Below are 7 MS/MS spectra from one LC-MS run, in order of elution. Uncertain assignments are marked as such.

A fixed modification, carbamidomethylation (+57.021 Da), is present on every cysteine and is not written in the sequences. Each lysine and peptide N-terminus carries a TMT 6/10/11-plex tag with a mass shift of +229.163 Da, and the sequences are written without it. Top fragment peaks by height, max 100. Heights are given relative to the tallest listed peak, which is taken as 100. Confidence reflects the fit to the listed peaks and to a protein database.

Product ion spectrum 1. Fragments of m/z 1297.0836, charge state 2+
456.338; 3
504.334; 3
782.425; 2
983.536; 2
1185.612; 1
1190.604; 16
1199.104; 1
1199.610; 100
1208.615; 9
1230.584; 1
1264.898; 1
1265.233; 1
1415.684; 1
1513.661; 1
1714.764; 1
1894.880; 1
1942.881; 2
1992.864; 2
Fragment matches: 504.334 -> y2 +QK, 782.425 -> y4 +YD, 456.338 -> b2 +II, 983.536 -> b7
Peptide: IIPNNSDEHLS(ph)S(ph)DYDQK - more likely than not, 80%

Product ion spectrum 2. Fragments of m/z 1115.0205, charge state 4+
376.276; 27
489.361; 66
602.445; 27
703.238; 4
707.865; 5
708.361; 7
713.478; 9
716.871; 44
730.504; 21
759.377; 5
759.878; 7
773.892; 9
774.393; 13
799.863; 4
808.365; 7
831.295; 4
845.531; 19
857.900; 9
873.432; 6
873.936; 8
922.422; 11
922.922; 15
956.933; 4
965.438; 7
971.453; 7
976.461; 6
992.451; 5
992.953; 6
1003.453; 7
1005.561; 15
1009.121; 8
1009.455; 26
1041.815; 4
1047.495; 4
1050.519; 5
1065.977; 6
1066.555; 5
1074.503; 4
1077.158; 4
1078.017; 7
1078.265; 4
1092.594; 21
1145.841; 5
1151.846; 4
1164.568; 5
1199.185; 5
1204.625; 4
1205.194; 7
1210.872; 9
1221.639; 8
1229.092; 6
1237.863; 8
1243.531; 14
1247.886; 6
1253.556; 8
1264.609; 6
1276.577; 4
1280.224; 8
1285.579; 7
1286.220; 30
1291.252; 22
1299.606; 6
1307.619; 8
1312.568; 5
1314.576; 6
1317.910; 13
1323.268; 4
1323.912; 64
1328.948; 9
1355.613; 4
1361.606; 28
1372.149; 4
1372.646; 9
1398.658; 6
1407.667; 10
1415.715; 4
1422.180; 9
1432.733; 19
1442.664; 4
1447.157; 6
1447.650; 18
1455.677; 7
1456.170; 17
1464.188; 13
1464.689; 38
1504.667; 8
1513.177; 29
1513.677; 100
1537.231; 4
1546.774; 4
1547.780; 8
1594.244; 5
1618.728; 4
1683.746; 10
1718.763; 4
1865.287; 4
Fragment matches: 376.276 -> y1 +K, 489.361 -> y2 +I, 602.445 -> y3 +I, 730.504 -> y4 +Q, 845.531 -> y5 +D, 1005.561 -> y6 +C, 1092.594 -> y7 +S, 1221.639 -> y8 +E, 1432.733 -> y10 +PN, 716.871 -> y10++, 1546.774 -> y11 +N, 773.892 -> y11++, 1307.619 -> y21++, 1372.149 -> y22++ +E, 808.365 -> b11++, 857.900 -> b12++ +V, 922.422 -> b13++ +E, 1065.977 -> b16++ +SAE, 1513.177 -> b24++, 1009.121 -> b24+++, 1618.728 -> b26++ +PN, 713.478 -> y4-NH3, 1415.715 -> y10-NH3, 707.865 -> y10-H2O++, 708.361 -> y10-NH3++, 759.377 -> b11-H3PO4++, 873.432 -> b13-H3PO4++, 956.933 -> b14-H2O++, 992.451 -> b15-H2O++, 1447.157 -> b23-H2O++, 1447.650 -> b23-NH3++, 1464.188 -> b24-H3PO4++, 1504.667 -> b24-NH3++, 703.238 -> internal PNESCD, 759.878 -> b11-H3PO4++ iso1, 774.393 -> y11++ iso1, 873.936 -> b13-H3PO4++ iso1, 922.922 -> b13++ iso1, 992.953 -> b15-H2O++ iso1, 1009.455 -> b24+++ iso1, 1372.646 -> y22++ iso1, 1464.689 -> b24-H3PO4++ iso1, 1513.677 -> b24++ iso1
Peptide: ARIFSEEENT(ph)EVESAENNHTNSLNPNESCDQIIK - about even, 60%; else ARIFS(ph)EEENTEVESAENNHTNSLNPNESCDQIIK - less likely, 30%

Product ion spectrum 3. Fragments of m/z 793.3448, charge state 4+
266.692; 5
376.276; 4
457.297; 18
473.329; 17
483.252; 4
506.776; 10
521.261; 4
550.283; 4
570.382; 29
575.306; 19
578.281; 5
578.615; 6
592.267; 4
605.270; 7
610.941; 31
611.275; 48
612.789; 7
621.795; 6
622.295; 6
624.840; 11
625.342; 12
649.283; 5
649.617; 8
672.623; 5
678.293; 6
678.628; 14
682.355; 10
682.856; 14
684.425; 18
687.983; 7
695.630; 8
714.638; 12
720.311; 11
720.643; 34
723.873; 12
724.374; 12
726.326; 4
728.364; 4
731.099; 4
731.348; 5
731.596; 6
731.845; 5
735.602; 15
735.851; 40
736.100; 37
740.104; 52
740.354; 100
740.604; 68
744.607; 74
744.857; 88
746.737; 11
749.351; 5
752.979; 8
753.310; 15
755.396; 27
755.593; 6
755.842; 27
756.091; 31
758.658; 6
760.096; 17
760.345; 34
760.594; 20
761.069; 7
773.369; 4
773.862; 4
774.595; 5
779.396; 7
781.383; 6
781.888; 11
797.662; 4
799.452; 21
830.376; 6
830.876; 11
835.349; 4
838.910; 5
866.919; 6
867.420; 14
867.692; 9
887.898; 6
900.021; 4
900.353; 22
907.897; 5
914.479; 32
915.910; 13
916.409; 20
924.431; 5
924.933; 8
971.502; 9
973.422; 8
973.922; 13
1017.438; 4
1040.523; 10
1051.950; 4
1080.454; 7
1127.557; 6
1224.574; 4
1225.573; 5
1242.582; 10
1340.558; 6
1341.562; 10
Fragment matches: 376.276 -> y1 +K, 266.692 -> y2++ +R, 506.776 -> y6++, 575.306 -> y7++ +H, 624.840 -> y8++ +V, 682.355 -> y9++ +D, 830.376 -> y11++ +DT(ph), 915.910 -> y13++ +GN, 610.941 -> y13+++, 973.422 -> y14++ +D, 649.283 -> y14+++, 678.293 -> y15+++ +S, 457.297 -> b2 +NI, 570.382 -> b3 +L, 684.425 -> b4 +N, 799.452 -> b5 +D, 914.479 -> b6 +D, 971.502 -> b7 +G, 1340.558 -> b10 +S(ph)SD, 723.873 -> y10-H3PO4++, 781.383 -> y11-H3PO4++, 866.919 -> y13-H3PO4++, 924.431 -> y14-H3PO4++, 1040.523 -> b8-H3PO4, 1127.557 -> b9-H3PO4, 1242.582 -> b10-H3PO4, 611.275 -> y13+++ iso1, 625.342 -> y8++ iso1, 649.617 -> y14+++ iso1, 682.856 -> y9++ iso1, 724.374 -> y10-H3PO4++ iso1, 781.888 -> y11-H3PO4++ iso1, 830.876 -> y11++ iso1, 916.409 -> y13++ iso1, 924.933 -> y14-H3PO4++ iso1, 973.922 -> y14++ iso1, 1341.562 -> b10 iso1
Peptide: NILNDDGS(ph)SDGNDT(ph)DVHSMFDRK - about even, 55%; else NILNDDGSS(ph)DGNDT(ph)DVHSMFDRK - about even, 45%

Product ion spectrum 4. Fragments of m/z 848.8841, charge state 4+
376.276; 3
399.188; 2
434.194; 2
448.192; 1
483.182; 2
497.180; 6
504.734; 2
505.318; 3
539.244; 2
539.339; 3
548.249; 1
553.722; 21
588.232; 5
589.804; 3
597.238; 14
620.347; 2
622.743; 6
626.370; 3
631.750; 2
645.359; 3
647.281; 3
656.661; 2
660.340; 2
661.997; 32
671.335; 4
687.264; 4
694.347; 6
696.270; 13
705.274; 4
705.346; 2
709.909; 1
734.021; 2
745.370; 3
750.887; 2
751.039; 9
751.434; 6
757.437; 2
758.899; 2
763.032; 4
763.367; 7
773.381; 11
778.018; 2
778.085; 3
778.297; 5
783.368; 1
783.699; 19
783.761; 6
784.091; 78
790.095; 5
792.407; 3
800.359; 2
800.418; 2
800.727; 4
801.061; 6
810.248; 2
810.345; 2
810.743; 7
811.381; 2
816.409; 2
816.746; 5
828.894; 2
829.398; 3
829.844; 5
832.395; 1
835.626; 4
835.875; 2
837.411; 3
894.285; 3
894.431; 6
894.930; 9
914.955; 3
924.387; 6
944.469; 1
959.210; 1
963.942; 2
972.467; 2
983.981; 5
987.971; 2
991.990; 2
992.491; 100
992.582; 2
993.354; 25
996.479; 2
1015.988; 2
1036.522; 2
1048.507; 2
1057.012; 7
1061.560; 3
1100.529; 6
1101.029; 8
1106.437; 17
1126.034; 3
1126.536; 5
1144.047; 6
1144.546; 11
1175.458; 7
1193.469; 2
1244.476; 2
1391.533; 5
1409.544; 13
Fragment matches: 376.276 -> y1 +K, 539.339 -> y2 +Y, 626.370 -> y3 +S, 589.804 -> y8++, 671.335 -> y9++ +Y, 773.381 -> y11++ +GF, 837.411 -> y12++ +Q, 894.431 -> y13++ +N, 992.491 -> y15++ +PV, 661.997 -> y15+++, 1057.012 -> y16++ +E, 1100.529 -> y17++ +S, 734.021 -> y17+++, 1144.047 -> y18++ +S, 763.032 -> y18+++, 800.727 -> y19+++ +L, 894.285 -> b5, 993.354 -> b6 +V, 1106.437 -> b7 +L, 1193.469 -> b8 +S, 1409.544 -> b10 +SE, 828.894 -> y12-NH3++, 983.981 -> y15-NH3++, 1048.507 -> y16-NH3++, 1175.458 -> b8-H2O, 1391.533 -> b10-H2O, 763.367 -> y18+++ iso1, 801.061 -> y19+++ iso1, 829.398 -> y12-NH3++ iso1, 894.930 -> y13++ iso1, 1101.029 -> y17++ iso1, 1144.546 -> y18++ iso1
Peptide: S(ph)NTS(ph)DVLSSEPVNQGFYEQHASSYK - more likely than not, 65%; else S(ph)NT(ph)SDVLSSEPVNQGFYEQHASSYK - less likely, 25%; else SNT(ph)S(ph)DVLSSEPVNQGFYEQHASSYK - less likely, 10%

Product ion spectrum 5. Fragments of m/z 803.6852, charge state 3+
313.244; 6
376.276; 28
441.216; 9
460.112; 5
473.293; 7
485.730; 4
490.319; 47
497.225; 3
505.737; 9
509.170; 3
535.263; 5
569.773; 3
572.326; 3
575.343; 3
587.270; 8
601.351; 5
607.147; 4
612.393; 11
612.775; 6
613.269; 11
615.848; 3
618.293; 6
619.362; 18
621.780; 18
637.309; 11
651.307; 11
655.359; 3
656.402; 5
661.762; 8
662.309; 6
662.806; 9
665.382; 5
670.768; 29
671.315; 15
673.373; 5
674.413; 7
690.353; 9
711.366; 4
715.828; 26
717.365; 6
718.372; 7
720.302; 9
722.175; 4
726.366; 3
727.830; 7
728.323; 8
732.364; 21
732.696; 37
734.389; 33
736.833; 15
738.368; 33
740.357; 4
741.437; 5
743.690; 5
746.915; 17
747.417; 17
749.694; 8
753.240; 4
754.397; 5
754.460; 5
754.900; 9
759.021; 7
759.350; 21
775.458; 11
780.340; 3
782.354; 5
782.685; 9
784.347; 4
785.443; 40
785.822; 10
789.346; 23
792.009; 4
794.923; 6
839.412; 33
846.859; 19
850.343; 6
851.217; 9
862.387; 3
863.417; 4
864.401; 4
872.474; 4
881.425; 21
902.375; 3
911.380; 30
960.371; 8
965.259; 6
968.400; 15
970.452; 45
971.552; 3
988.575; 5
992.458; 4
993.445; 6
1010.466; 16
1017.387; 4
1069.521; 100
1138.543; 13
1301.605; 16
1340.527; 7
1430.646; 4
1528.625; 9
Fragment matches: 376.276 -> y1 +K, 490.319 -> y2 +N, 619.362 -> y3 +E, 734.389 -> y4 +D, 881.425 -> y5 +M(ox), 441.216 -> y5++, 1010.466 -> y6 +E, 505.737 -> y6++, 587.270 -> y7++ +Y, 1340.527 -> y8 +S(ph), 670.768 -> y8++, 720.302 -> y9++ +V, 785.822 -> y10++ +M, 850.343 -> y11++ +E, 839.412 -> b5, 970.452 -> b6 +M, 1069.521 -> b7 +V, 1528.625 -> b10 +S(ph)YE, 473.293 -> y2-NH3, 601.351 -> y3-H2O, 717.365 -> y4-NH3, 863.417 -> y5-H2O, 864.401 -> y5-NH3, 992.458 -> y6-H2O, 993.445 -> y6-NH3, 497.225 -> y6-NH3++, 621.780 -> y8-H3PO4++, 661.762 -> y8-H2O++, 671.315 -> y9-H3PO4++, 736.833 -> y10-H3PO4++, 612.393 -> b4-H3PO4, 741.437 -> b5-H3PO4, 872.474 -> b6-H3PO4, 971.552 -> b7-H3PO4, 1138.543 -> b8-H3PO4, 1301.605 -> b9-H3PO4, 1430.646 -> b10-H3PO4, 782.354 -> precursor-CH4SO+++, 460.112 -> internal S(ph)YE, 607.147 -> internal S(ph)YEM(ox), 782.685 -> precursor-CH4SO+++ iso1
Peptide: ISS(ph)IEMVS(ph)YEM(ox)DENK - about even, 55%; else IS(ph)SIEMVS(ph)YEM(ox)DENK - about even, 40%

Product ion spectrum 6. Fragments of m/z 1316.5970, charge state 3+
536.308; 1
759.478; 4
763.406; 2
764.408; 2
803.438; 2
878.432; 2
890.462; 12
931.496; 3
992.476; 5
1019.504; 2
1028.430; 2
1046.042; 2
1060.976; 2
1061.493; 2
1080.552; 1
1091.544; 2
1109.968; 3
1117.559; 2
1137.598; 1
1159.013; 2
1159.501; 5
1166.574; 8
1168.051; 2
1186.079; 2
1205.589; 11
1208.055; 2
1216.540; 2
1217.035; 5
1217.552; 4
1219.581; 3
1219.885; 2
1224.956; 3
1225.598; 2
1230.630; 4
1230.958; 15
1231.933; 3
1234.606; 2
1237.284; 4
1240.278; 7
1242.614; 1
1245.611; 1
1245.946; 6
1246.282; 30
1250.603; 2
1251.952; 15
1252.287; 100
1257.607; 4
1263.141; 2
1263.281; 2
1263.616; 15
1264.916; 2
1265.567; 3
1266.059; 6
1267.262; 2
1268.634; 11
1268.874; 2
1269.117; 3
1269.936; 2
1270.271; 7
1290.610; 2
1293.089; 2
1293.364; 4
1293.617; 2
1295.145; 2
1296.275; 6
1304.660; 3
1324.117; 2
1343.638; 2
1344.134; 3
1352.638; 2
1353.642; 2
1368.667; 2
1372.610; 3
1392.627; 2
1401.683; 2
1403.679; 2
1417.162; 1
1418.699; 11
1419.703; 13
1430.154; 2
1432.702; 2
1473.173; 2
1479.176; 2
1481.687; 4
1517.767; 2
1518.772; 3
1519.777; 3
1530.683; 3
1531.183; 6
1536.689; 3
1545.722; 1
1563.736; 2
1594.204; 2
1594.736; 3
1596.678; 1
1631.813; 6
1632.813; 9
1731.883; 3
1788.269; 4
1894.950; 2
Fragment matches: 763.406 -> y4, 878.432 -> y5 +D, 992.476 -> y6 +N, 1091.544 -> y7 +V, 1205.589 -> y8 +N, 1304.660 -> y9 +V, 1418.699 -> y10 +N, 1517.767 -> y11 +V, 1631.813 -> y12 +N, 759.478 -> b3 +KGD, 1536.689 -> b9, 1401.683 -> y10-NH3, 1419.703 -> y10 iso1, 1518.772 -> y11 iso1, 1519.777 -> y11 iso2, 1632.813 -> y12 iso1
Peptide: KGDNTS(ph)LS(ph)DMEEEYVNVNVNVNDEEEK - about even, 45%; else KGDNT(ph)SLS(ph)DMEEEYVNVNVNVNDEEEK - less likely, 25%; else KGDNT(ph)S(ph)LSDMEEEYVNVNVNVNDEEEK - less likely, 20%

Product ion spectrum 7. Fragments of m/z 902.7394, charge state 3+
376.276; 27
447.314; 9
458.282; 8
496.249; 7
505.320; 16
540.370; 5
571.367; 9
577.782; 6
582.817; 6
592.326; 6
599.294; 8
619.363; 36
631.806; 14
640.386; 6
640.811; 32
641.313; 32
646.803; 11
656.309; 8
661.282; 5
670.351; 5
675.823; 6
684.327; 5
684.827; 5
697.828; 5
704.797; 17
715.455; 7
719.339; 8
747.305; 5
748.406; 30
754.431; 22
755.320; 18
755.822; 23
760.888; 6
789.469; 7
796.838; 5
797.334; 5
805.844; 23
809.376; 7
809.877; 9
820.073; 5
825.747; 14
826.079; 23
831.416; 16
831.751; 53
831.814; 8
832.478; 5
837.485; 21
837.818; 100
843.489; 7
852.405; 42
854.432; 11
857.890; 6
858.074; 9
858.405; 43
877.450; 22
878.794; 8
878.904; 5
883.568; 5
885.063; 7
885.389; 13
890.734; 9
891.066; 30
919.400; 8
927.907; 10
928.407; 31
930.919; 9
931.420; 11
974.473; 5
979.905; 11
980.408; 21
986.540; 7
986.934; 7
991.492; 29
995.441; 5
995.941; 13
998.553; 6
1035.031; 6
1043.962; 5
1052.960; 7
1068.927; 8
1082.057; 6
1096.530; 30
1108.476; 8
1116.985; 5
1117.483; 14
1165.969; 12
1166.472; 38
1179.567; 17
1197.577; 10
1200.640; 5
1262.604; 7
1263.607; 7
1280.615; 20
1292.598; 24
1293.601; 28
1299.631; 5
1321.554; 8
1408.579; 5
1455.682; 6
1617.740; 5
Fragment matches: 376.276 -> y1 +K, 505.320 -> y2 +E, 619.363 -> y3 +N, 748.406 -> y4 +E, 877.450 -> y5 +E, 991.492 -> y6 +N, 496.249 -> y6++, 577.782 -> y7++ +Y, 1321.554 -> y8 +S(ph), 661.282 -> y8++, 1408.579 -> y9 +S, 704.797 -> y9++, 755.320 -> y10++ +T, 805.844 -> y11++ +T, 927.907 -> y13++ +PF, 458.282 -> b2 +DI, 571.367 -> b3 +L, 852.405 -> b5 +S(ph)N, 1096.530 -> b7 +PF, 1197.577 -> b8 +T, 974.473 -> y6-NH3, 796.838 -> y11-H2O++, 797.334 -> y11-NH3++, 919.400 -> y13-NH3++, 640.386 -> b4-H3PO4, 754.431 -> b5-H3PO4, 998.553 -> b7-H3PO4, 1179.567 -> b8-H2O, 1200.640 -> b9-H3PO4, 1280.615 -> b9-H2O, 1617.740 -> b12-H3PO4, 755.822 -> y10++ iso1
Peptide: DILS(ph)NPFTTSS(ph)YNEENEK - about even, 45%; else DILS(ph)NPFTTS(ph)SYNEENEK - less likely, 30%; else DILS(ph)NPFTTSSY(ph)NEENEK - less likely, 10%; else DILS(ph)NPFTT(ph)SSYNEENEK - less likely, 10%

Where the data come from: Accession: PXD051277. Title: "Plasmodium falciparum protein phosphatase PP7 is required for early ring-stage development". The material is from Plasmodium falciparum 3D7. Saponin-lysed schizont pellets, urea lysis, LysC/trypsin digestion, TMT10plex labelling and pooling, SMOAC (TiO2 then Fe-NTA) phosphopeptide enrichment, basic reversed-phase fractionation; Orbitrap Eclipse with HCD MS2 or SPS-MS3 acquisition. Sample conditions: strain: 3D7 DiCre PP7-HA:loxP; material: schizonts (saponin-lysed parasite pellet); medium: RPMI 1640 with Albumax II in human erythrocytes; extract: SMOAC phosphopeptide enrichment, basic reversed-phase fractionation; tmt channels: vehicle (DMSO) vs rapamycin-induced PP7 disruption, 5 each; fraction: fraction 4. The proteins underwent trypsin digestion. Acquisition details: instrument Orbitrap Eclipse, fragmentation CID.